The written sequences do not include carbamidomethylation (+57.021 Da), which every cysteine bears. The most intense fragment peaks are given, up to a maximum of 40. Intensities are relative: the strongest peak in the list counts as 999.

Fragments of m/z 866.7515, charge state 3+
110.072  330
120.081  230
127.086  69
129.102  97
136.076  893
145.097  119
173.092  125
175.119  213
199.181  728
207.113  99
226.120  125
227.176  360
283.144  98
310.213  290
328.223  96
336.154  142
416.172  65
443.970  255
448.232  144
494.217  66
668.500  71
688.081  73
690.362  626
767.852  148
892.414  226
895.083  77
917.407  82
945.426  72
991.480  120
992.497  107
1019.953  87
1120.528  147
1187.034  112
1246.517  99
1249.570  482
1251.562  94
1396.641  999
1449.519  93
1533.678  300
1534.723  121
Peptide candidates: {"LLTAYFGPAMHFEEVSDLECLR": "99%"}
Modified residues: only the fixed ones; Elemental formula: C117H176N28O35S2; Theoretical neutral mass: 2597.2294 Da; Error: +1.2 ppm; Share of listed intensity explained: 79%; Protein: Oligopeptidase F (pepF, A0A0B7GXV6); Location: 500-521; Observed mass: 2597.233 Da; Order taken from the database: A4-F6, G7-M10, S16-D17, L18-E19, C20-L21
Fragment matches:
  175.119 y1
  448.232 y3
  690.362 y5
  892.414 y7
  991.480 y8
  1120.528 y9
  1249.570 y10
  1396.641 y11
  1533.678 y12
  945.426 y16(2+)
  227.176 b2
  328.223 b3
  310.213 b3-18
  199.181 a2
  145.097 internal TA-28
  173.092 internal TA
  226.120 internal GPA
  336.154 internal TAY
  416.172 internal MHF
  110.072 immonium H
  120.081 immonium F
  136.076 immonium Y

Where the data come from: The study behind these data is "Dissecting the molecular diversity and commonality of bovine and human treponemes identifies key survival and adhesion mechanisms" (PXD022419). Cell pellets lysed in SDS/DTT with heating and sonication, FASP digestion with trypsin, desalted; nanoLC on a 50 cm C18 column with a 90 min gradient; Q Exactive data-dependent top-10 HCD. Sample details: material: cell pellet. Proteins were subjected to digestion with trypsin. The peptides were measured on Q Exactive.